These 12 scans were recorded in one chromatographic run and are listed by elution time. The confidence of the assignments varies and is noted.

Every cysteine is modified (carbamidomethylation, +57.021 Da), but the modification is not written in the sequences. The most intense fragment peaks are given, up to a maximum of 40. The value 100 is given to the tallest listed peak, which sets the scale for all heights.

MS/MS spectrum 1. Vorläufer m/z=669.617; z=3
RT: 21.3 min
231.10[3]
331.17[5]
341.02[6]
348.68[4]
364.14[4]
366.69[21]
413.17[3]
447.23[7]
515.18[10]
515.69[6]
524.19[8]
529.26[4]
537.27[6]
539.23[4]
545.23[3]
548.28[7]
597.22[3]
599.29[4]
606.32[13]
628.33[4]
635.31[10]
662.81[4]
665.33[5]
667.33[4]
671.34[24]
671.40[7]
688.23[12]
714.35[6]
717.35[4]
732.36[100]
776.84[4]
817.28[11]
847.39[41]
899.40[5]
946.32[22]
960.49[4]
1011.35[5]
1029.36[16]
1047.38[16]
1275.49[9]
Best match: HTSSDCEETLDPSTGNTR
P(correct): 99%
Other contenders: n/a
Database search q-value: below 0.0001
Residues whose order the peaks leave open: H1-S4, D5-C6, G15-R18
Explained peaks: y4 447.23, y5 +T 548.28, y6 +S 635.31, y7 +P 732.36, y7++ 366.69, y8 +D 847.39, y9 +L 960.49, b4 413.17, b6 +DC 688.23, b7 +E 817.28, b8 +E 946.32, b9 +T 1047.38, b9++ 524.19, b11 +LD 1275.49, y7-H2O 714.35, b9-H2O 1029.36, b9-H2O++ 515.18, internal ET 231.10

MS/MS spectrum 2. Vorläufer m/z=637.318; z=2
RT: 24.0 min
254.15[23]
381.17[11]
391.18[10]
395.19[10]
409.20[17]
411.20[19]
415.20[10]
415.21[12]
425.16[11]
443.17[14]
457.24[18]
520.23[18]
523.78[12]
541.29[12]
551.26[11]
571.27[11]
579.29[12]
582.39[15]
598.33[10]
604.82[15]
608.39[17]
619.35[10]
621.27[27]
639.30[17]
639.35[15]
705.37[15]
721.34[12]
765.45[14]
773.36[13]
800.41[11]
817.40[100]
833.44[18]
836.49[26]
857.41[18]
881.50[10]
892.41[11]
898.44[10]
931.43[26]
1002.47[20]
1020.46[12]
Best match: LGTANPVTEDEK
P(correct): 99%
Other contenders: n/a
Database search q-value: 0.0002
Residues whose order the peaks leave open: L1-T3, P6-V7, D10-K12
Explained peaks: y3 +DEK 391.18, y4 +E 520.23, y5 +T 621.27, y7 +PV 817.40, y7++ 409.20, y8 +N 931.43, y9 +A 1002.47, b5 457.24, b3-H2O 254.15

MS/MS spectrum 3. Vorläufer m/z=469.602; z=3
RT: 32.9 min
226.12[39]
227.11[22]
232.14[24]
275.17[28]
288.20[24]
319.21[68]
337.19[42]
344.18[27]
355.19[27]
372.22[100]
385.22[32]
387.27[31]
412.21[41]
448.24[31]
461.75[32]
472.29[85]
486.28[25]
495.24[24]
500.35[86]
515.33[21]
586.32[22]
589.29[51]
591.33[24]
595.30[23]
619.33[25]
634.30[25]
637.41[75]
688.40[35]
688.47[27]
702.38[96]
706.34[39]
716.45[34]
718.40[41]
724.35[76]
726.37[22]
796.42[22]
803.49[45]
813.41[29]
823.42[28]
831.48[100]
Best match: GFDLRPHVLPQK
P(correct): 90%
Other contenders: n/a
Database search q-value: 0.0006
Residues whose order the peaks leave open: G1-H7, Q11-K12
Explained peaks: y2 +QK 275.17, y3 +P 372.22, b7 823.42, b7++ 412.21, b8++ +V 461.75

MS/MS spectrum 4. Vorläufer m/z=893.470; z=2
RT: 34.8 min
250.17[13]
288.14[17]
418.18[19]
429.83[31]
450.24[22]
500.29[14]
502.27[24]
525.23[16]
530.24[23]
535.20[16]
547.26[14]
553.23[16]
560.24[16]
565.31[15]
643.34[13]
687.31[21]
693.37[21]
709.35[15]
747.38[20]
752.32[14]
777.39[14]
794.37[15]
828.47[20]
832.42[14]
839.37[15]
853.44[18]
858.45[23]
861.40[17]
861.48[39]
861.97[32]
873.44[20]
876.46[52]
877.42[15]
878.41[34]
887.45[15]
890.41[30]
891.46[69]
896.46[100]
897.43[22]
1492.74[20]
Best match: GVMITHGNLVATAAGVM(+15.99)K
P(correct): 60%
Other contenders: n/a
Explained peaks: y4 450.24, y7 +TAA 693.37, b3 +GVM 288.14, b5 +IT 502.27, y8-NH3 747.38, y12-H2O++ 565.31, precursor-CH4SO++ 861.48

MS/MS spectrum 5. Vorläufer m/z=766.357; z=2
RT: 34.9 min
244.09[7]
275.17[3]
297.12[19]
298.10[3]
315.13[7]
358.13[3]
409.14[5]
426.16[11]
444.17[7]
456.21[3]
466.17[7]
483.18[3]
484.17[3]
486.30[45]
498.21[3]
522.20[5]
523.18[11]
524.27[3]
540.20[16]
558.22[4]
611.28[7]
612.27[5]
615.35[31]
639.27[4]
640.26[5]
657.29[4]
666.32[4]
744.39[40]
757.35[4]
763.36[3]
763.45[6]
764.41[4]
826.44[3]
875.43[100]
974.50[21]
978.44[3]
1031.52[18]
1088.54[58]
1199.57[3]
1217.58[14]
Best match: EANEGGVMEEPLTR
P(correct): 99%
Other contenders: n/a
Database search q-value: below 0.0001
Residues whose order the peaks leave open: E1-A2, P11-R14
Explained peaks: y4 486.30, y5 +E 615.35, y6 +E 744.39, y7 +M 875.43, y8 +V 974.50, y9 +G 1031.52, y10 +G 1088.54, y11 +E 1217.58, y12++ +N 666.32, b3 +EAN 315.13, b4 +E 444.17, b6 +GG 558.22, y11-H2O 1199.57, b3-H2O 297.12, b3-NH3 298.10, b4-H2O 426.16, b5-H2O 483.18, b5-NH3 484.17, b6-H2O 540.20, b7-H2O 639.27, b7-NH3 640.26, precursor-H2O++ 757.35, internal NE 244.09, internal NEGG 358.13

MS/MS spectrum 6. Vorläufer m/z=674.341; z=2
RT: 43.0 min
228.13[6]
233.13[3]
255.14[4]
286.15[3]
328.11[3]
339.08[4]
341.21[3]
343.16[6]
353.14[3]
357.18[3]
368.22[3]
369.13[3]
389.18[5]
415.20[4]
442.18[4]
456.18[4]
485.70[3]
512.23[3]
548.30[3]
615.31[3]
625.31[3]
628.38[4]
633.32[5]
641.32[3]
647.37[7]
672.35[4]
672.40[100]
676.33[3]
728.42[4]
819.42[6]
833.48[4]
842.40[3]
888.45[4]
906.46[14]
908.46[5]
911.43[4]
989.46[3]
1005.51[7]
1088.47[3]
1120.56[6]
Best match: NLDVSSVEEISR
P(correct): 90%
Other contenders: n/a
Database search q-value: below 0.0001
Residues whose order the peaks leave open: N1-L2, S6-V7, E8-R12
Explained peaks: y5 633.32, y7 +SV 819.42, y8 +S 906.46, y9 +V 1005.51, y10 +D 1120.56, b2 +NL 228.13, b3 +D 343.16, y5-H2O 615.31, y8-H2O 888.45, b5-NH3 512.23

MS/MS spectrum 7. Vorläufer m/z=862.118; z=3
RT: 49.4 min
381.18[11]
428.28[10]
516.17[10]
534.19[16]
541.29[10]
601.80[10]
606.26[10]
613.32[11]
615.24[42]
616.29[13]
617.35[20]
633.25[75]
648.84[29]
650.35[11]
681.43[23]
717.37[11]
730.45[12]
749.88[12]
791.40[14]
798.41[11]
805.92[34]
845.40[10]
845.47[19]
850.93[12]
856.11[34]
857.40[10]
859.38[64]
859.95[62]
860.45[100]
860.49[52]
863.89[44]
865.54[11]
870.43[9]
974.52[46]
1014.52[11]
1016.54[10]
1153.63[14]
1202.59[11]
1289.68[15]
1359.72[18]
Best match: KYELHQVAQQASNIEDLTEVIR
P(correct): 90%
Other contenders: n/a
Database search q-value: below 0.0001
Residues whose order the peaks leave open: K1-Q10, S12-I14, T18-R22
Explained peaks: y5 617.35, y6 +L 730.45, y7 +D 845.47, y8 +E 974.52, y12 1359.72, b10++ 613.32, b11++ +A 648.84, b14++ +SNI 805.92, b15++ +E 870.43, precursor-H2O+++ 856.11

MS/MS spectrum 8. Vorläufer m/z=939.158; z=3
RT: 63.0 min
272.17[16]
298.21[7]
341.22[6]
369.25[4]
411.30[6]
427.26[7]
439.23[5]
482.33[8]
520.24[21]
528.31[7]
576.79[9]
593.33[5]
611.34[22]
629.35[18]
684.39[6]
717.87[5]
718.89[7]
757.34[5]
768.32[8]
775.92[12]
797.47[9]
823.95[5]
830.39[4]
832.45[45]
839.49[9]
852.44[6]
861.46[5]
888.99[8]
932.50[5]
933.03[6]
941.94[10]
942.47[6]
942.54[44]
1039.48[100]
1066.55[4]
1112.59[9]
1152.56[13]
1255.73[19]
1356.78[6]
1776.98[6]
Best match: LAILASDINNSPNLNILPGGASEGPDPR
P(correct): 90%
Other contenders: n/a
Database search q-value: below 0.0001
Residues whose order the peaks leave open: L1-I3, S6-D7, N9-S11, P12-I16, P18-A21, S22-D26, P27-R28
Explained peaks: y2 +PR 272.17, y7 757.34, y11 1039.48, y11++ 520.24, y12 +L 1152.56, y12++ 576.79, y17++ 852.44, y21++ 1066.55, b3 +LAI 298.21, b4 +L 411.30, b5 +A 482.33, b7 +SD 684.39, b8 +I 797.47, b11 +NNS 1112.59, b17 1776.98, internal LNI 341.22, internal AILA 369.25, internal PNLN 439.23

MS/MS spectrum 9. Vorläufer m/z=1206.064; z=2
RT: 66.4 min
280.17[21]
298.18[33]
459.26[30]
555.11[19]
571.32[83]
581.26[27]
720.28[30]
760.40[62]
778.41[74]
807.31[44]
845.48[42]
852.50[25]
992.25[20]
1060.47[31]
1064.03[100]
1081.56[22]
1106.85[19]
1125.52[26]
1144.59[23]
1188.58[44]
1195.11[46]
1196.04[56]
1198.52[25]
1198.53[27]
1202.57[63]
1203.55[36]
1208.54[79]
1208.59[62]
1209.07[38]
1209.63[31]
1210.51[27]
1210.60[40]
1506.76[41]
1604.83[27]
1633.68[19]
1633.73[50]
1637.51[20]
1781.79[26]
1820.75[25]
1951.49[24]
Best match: SPLVFSFPSVSEEVVSEDDDAR
P(correct): 60%
Other contenders: n/a
Explained peaks: y6 720.28, y7 +S 807.31, y15 1633.73, b3 +SPL 298.18, b7 778.41, b15 1604.83, b3-H2O 280.17, b7-H2O 760.40

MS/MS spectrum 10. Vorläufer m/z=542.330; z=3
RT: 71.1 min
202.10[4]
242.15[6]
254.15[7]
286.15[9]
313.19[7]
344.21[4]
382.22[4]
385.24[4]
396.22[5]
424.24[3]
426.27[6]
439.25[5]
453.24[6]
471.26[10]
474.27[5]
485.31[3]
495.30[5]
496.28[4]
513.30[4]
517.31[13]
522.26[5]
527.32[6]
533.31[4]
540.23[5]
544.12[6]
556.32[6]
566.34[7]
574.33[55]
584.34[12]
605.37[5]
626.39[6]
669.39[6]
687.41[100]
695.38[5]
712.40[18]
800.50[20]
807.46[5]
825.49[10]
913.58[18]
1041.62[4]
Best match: AQVTALQLIIGTLQR
P(correct): 99%
Other contenders: n/a
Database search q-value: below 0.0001
Residues whose order the peaks leave open: A1-A5, T12-R15
Explained peaks: y4 517.31, y5 +G 574.33, y6 +I 687.41, y6++ 344.21, y7 +I 800.50, y8 +L 913.58, b5 471.26, b6 +L 584.34, b7 +Q 712.40, b8 +L 825.49, y2-NH3 286.15, y5-H2O 556.32, b5-H2O 453.24, internal LQ 242.15, internal ALQ 313.19, internal VTAL 385.24, internal ALQL 426.27

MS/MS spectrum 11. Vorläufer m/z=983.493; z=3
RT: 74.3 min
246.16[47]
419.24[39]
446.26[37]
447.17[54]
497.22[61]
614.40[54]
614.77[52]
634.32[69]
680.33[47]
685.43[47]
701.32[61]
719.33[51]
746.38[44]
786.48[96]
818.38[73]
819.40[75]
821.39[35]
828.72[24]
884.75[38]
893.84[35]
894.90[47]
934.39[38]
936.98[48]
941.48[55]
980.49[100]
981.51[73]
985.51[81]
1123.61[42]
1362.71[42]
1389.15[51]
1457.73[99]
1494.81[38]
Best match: QWVDTGLSTEELVQGFDQETAAVVVAR
P(correct): 60%
Other contenders: n/a
Explained peaks: y2 +AR 246.16, y6 614.40, y7 +A 685.43, y8 +T 786.48, y13 1362.71

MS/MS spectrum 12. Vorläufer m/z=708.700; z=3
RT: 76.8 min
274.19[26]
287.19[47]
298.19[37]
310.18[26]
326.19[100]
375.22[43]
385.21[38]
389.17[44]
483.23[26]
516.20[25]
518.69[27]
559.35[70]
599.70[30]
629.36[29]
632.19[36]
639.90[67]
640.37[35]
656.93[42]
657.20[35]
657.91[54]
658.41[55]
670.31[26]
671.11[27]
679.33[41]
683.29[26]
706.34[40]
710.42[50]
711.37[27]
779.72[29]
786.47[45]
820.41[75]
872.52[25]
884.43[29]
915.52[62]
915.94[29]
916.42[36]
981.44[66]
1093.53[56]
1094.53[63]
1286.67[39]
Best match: LGNLDDAFSLYEQVIAVEK
P(correct): 90%
Other contenders: n/a
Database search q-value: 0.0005
Residues whose order the peaks leave open: L1-Y11, I15-A16, V17-K19
Explained peaks: y3 +VEK 375.22, y5 +IA 559.35, y6 +V 658.41, y7 +Q 786.47, y8 +E 915.52

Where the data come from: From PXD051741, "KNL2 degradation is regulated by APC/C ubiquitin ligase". Species of origin: Arabidopsis thaliana. Recorded for this sample: extract: IgG bead affinity purification, in-gel tryptic digest. Enzyme used for proteolysis: trypsin. Note that the instrument was maXis.